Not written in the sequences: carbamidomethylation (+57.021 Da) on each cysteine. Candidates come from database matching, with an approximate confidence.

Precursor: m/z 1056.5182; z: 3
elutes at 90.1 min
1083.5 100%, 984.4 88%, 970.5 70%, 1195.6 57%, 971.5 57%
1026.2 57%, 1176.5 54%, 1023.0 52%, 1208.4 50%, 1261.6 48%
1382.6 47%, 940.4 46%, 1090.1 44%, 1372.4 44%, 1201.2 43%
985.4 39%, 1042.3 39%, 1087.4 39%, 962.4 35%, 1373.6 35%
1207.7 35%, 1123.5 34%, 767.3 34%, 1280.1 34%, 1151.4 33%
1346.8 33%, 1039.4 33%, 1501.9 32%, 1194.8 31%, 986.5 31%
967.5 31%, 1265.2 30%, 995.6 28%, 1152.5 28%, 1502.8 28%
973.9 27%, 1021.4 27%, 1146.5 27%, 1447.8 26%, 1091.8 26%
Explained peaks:
* 767.3 = y6
* 995.6 = y8
* 1123.5 = y9
* 967.5 = y16^2+
* 1208.4 = y21^2+
* 973.9 = b18^2+
* 1087.4 = b20^2+
* 1201.2 = b22^2+
* 1265.2 = b23^2+
* 1346.8 = b24^2+
* 1382.6 = b25^2+
* 1447.8 = b26^2+
* 1023.0 = b19^2+ or y27^3+
Potential peptides: {"THTQDAVPLTLGQEFSGYVQQ(deam)VQYAMVR": "tentative", "THTQDAVPLTLGQEFSGYVQ(deam)QVQYAMVR": "speculative"}
The fragments leave the site open.
Precursor neutral mass: 3166.533 Da

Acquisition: The digest was prepared with trypsin. Peptides were fragmented with CID. Fragment masses are of low resolution, good to about 0.5 m/z.